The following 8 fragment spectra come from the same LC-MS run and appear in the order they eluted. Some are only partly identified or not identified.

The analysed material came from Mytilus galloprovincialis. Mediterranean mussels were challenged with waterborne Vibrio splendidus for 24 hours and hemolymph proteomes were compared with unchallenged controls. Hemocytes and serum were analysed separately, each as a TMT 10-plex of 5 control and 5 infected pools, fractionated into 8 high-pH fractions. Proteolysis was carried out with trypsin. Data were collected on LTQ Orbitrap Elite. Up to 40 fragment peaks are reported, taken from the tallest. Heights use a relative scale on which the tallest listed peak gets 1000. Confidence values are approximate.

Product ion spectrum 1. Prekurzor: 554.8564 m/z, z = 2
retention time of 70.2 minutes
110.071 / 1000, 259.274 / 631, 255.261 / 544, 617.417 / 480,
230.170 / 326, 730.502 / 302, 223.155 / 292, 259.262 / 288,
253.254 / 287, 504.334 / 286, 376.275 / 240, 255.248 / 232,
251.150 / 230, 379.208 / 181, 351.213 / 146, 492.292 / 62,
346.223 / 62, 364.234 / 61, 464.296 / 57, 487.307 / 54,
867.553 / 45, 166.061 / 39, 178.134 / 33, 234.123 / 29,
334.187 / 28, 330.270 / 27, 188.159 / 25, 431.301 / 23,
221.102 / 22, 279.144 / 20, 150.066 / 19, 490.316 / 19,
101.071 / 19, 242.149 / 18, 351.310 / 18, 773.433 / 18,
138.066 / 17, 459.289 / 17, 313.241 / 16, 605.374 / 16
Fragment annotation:
376.275: y1 +K(tmt)
504.334: y2 +Q
617.417: y3 +L
730.502: y4 +L
867.553: y5 +H
242.149: b3 +GAI
379.208: b4 +H
492.292: b5 +L
605.374: b6 +L
487.307: y2-NH3
101.071: a2
351.213: a4
464.296: a5
223.155: IH-CO internal
251.150: IH internal
364.234: IHL internal
110.071: immonium H
230.170: whole tag
Best candidate: GAIHLLQK(tmt), 0.99

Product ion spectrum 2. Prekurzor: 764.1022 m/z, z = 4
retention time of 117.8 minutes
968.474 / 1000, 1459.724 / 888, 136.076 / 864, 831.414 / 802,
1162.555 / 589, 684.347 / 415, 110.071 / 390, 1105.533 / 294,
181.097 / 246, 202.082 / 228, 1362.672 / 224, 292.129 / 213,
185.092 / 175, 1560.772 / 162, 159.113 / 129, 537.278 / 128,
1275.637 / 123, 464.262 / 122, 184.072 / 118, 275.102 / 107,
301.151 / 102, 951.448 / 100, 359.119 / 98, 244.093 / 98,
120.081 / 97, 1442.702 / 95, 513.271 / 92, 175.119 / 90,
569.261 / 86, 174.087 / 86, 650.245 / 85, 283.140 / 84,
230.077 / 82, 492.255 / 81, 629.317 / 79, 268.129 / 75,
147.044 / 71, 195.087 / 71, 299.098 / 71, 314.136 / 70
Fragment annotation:
175.119: y1 +R
537.278: y5
684.347: y6 +F
831.414: y7 +F
968.474: y8 +H
1105.533: y9 +H
1162.555: y10 +G
1275.637: y11 +I
1362.672: y12 +S
1459.724: y13 +P
1560.772: y14 +T
292.129: b2 +YQ
650.245: b5 +DNE
951.448: y8-NH3
629.317: y11-H2O 2+
1442.702: y13-NH3
275.102: b2-NH3
174.087: SN-CO internal
184.072: SN-H2O internal
185.092: PS internal
195.087: GH internal
202.082: SN internal
230.077: DN internal
244.093: QD internal
283.140: NSV-H2O internal
301.151: NSV internal
359.119: DNE internal
492.255: PSIGH internal
569.261: HHFF internal
110.071: immonium H
120.081: immonium F
136.076: immonium Y
Best candidate: YQDNEDSNNINSVTPSIGHHFFGTFGR, 0.99

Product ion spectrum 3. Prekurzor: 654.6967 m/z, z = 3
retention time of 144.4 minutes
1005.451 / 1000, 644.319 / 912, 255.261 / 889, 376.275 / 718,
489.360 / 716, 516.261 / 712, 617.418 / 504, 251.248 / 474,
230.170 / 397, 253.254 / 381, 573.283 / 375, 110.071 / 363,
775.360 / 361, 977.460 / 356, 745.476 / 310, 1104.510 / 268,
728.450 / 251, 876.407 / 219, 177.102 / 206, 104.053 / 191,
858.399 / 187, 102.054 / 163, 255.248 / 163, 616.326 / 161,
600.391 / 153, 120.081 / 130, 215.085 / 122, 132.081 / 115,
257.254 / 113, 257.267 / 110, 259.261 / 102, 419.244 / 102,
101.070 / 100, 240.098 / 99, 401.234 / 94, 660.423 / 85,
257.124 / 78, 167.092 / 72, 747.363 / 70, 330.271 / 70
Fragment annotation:
376.275: y1 +K(tmt)
489.360: y2 +L
617.418: y3 +Q
745.476: y4 +Q
401.234: b2 +(tmt)-GN
516.261: b3 +N(deam)
573.283: b4 +G
644.319: b5 +A
775.360: b6 +M
876.407: b7 +T
1005.451: b8 +E
1104.510: b9 +V
600.391: y3-NH3
728.450: y4-NH3
858.399: b7-H2O
616.326: a5
747.363: a6
977.460: a8
257.124: QQ internal
101.070: immonium Q
102.054: immonium E
104.053: immonium M
230.170: whole tag
Best candidate: (tmt)-GNN(deam)GAMTEVIQQLK(tmt), 0.98

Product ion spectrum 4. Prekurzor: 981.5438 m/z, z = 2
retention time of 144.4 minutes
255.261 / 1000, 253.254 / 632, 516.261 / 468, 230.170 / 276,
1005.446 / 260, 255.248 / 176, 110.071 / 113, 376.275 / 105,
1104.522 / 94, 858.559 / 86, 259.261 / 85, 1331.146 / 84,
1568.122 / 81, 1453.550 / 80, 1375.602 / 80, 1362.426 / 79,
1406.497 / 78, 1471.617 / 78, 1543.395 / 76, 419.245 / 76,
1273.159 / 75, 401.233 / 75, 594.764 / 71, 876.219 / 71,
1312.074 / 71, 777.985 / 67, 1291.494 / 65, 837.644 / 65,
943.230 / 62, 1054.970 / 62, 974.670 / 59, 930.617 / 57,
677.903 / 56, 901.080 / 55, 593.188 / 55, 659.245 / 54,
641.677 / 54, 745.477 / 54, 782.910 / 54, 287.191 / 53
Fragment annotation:
376.275: y1 +K(tmt)
745.477: y4 +QQL
858.559: y5 +I
287.191: b1 +(tmt)-G
401.233: b2 +N
516.261: b3 +N(deam)
1005.446: b8
1104.522: b9 +V
230.170: whole tag
Best candidate: (tmt)-GNN(deam)GAMTEVIQQLK(tmt), 0.98

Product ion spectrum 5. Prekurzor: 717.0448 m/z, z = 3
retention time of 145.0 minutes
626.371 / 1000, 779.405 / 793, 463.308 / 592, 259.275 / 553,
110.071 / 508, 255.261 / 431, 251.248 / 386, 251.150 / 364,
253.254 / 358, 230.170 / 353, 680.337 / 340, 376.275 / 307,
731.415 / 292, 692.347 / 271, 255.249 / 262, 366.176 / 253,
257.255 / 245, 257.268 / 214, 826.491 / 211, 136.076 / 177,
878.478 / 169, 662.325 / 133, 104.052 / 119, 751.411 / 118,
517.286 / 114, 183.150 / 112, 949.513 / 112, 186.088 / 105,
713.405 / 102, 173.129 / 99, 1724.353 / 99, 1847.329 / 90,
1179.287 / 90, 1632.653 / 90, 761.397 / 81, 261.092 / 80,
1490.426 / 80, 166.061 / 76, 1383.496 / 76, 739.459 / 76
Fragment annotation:
376.275: y1 +K(tmt)
463.308: y2 +S
626.371: y3 +Y
739.459: y4 +I
826.491: y5 +S
251.150: b2 +LH
366.176: b3 +D
680.337: b6 +LSN
779.405: b7 +V
878.478: b8 +V
949.513: b9 +A
662.325: b12 2+ +NME
761.397: b7-H2O
751.411: a7
186.088: AN internal
261.092: ME internal
104.052: immonium M
110.071: immonium H
136.076: immonium Y
230.170: whole tag
Best candidate: LHDLSNVVANMESIYSK(tmt), 0.99

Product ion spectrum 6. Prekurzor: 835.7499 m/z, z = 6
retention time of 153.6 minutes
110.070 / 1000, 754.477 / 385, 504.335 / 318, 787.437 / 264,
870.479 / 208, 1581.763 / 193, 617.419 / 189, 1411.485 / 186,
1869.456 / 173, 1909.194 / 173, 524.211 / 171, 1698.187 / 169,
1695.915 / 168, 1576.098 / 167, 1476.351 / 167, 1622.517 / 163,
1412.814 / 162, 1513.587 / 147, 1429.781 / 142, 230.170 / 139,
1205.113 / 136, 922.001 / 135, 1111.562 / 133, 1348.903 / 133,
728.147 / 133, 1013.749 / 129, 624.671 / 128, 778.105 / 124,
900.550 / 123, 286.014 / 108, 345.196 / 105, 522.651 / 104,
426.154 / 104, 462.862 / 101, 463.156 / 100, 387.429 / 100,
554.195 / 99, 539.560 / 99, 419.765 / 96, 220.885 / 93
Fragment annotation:
504.335: y2 +QK(tmt)
617.419: y3 +L
754.477: y4 +H
345.196: b1 +(tmt)-D
787.437: b5
870.479: b6-CH4SO
110.070: immonium H
230.170: whole tag
Best candidate: (tmt)-DSILEM(ox)ALHVN(deam)DHDEMIIHADAEHLELGC(cam)ASNSEIVHLQK(tmt), 0.20; or (tmt)-DSILEM(ox)ALHVNDHDEMIIHADAEHLELGC(cam)ASNSEIVHLQK(tmt) as its M+1 isotope, 0.15; or (tmt)-DSILEM(ox)ALHVNDHDEMIIHADAEHLELGC(cam)ASN(deam)SEIVHLQK(tmt), 0.10; or (tmt)-DSILEMALHVNDHDEM(ox)IIHADAEHLELGC(cam)ASNSEIVHLQK(tmt) as its M+1 isotope, 0.10

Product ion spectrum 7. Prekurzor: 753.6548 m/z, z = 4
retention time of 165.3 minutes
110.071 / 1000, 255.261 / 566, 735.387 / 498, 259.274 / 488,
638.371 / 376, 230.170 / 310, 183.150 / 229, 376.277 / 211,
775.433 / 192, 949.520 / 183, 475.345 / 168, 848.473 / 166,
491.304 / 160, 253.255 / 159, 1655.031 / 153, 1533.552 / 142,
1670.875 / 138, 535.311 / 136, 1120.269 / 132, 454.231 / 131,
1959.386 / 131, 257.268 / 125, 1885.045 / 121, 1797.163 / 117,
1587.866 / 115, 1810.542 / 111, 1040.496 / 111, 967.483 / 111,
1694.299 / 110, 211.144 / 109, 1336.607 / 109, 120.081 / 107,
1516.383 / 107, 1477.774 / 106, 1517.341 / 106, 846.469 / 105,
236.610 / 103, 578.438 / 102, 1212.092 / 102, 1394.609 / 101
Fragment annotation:
376.277: y1 +K(tmt)
491.304: y2 +D
638.371: y3 +F
775.433: y4 +H
846.469: y5 +A
535.311: b3 +(tmt)-AFS
735.387: b5 +AE
848.473: b6 +L
949.520: b7 +T
183.150: PI-CO internal
211.144: PI internal
454.231: PIEN internal
110.071: immonium H
120.081: immonium F
230.170: whole tag
Best candidate: (tmt)-AFSAELTHPIENIAAEEIAHFDK(tmt), 0.90

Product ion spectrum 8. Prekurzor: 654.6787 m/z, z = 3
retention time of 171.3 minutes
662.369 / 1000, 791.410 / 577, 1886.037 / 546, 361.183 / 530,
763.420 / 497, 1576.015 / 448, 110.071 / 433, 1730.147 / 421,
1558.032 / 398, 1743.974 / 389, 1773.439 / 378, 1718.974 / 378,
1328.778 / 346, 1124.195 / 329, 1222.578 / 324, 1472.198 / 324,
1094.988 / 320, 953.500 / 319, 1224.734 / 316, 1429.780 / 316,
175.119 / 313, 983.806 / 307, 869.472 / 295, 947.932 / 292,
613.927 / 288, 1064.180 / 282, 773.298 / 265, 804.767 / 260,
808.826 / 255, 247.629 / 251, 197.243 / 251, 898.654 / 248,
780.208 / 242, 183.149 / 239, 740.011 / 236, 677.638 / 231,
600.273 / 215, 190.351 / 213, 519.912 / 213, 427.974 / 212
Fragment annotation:
175.119: y1 +R
361.183: y3 +GE
662.369: b4
791.410: b5 +E
763.420: a5
Best candidate: (tmt)-FGLDEIQPPIFN(deam)GER, 0.25